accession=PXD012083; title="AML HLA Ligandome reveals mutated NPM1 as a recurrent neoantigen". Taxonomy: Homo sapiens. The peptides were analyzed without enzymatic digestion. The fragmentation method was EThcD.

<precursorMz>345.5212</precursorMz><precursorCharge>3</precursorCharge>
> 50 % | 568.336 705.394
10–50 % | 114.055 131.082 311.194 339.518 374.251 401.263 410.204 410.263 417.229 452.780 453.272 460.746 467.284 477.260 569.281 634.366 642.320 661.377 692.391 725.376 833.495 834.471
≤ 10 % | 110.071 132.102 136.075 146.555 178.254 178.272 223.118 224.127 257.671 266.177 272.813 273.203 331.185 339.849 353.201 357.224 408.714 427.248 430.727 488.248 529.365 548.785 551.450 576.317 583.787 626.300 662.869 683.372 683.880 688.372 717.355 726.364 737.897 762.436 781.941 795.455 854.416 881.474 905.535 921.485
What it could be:
1. HRVGTHQSL (confidence 0.99)
Mods: none
Formula: C43H71N17O13
Precursor error: +0.0 ppm
Explained intensity: 45%
Stretches of unproven order: none
Annotation:
c6 705.394
c5 568.336
c8^2+ 460.746
c4 467.284
c7^2+ 417.229
c2 311.194
c3 410.263
y6 642.320
z5 569.281
z7 725.376
precursor-H2O^3+ 339.518
precursor-NH3^3+ 339.849
y1 132.102
b7^2+ 408.714
z8 881.474
c6^2+ 353.201
z6 626.300
b6 688.372
immonium H 110.071
a2 266.177